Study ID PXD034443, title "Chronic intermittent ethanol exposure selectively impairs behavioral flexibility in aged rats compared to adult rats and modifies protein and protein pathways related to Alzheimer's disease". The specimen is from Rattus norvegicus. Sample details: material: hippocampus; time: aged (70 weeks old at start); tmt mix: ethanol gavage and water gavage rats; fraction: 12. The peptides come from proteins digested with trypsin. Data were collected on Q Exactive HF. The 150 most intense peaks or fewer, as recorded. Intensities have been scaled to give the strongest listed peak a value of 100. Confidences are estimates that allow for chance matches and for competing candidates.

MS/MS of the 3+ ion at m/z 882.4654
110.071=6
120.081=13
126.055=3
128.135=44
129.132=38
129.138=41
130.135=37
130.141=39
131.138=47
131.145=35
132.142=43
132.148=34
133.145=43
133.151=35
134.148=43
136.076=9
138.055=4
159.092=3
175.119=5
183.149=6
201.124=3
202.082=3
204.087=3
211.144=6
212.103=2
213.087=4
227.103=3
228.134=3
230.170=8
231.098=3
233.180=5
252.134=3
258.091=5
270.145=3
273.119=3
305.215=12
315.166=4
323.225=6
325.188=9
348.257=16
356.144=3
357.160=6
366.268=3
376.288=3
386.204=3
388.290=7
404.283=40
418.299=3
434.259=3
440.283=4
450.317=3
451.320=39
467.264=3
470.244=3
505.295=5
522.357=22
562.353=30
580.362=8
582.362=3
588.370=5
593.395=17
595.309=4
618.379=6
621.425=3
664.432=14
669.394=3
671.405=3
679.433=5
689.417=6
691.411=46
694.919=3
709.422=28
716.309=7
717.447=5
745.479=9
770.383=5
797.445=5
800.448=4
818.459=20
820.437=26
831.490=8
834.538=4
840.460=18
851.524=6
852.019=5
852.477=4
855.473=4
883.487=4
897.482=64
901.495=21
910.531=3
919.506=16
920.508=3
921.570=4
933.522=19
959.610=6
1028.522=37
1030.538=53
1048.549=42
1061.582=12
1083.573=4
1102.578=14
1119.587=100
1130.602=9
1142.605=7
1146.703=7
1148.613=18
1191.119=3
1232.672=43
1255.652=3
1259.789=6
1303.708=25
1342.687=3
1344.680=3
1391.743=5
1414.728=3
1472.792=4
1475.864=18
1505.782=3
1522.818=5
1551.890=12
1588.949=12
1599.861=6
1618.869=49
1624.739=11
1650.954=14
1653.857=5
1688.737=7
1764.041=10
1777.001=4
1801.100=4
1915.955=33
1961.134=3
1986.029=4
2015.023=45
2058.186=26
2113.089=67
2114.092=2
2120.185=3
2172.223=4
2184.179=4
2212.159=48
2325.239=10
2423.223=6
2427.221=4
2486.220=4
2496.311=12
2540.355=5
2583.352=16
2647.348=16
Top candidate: [+304.2071]-VPSTETEALASNLMGMFE[-18.0106]K[+304.2071]
Estimated probability: 0.80
Identified fragments: 451.320 = y1; 562.353 = y2; 709.422 = y3; 840.460 = y4; 897.482 = y5; 1028.522 = y6; 1255.652 = y8; 1342.687 = y9; 404.283 = b1; 588.370 = b3; 689.417 = b4; 818.459 = b5; 919.506 = b6; 1048.549 = b7; 1119.587 = b8; 1232.672 = b9; 1303.708 = b10; 691.411 = y3-H2O; 671.405 = b4-H2O; 800.448 = b5-H2O; 901.495 = b6-H2O; 1030.538 = b7-H2O; 1599.861 = b13-H2O; 376.288 = a1; 202.082 = int(SN); 213.087 = int(TE-H2O); 228.134 = int(NL); 231.098 = int(TE); 273.119 = int(ASN); 315.166 = int(SNL); 386.204 = int(LASN); 120.081 = imm F; 305.215 = whole tag; 128.135 = tag reporter; 129.132 = tag reporter; 129.138 = tag reporter; 130.135 = tag reporter; 130.141 = tag reporter; 131.138 = tag reporter; 131.145 = tag reporter; 132.142 = tag reporter; 132.148 = tag reporter; 133.145 = tag reporter; 133.151 = tag reporter; 134.148 = tag reporter; 920.508 = b6 isotope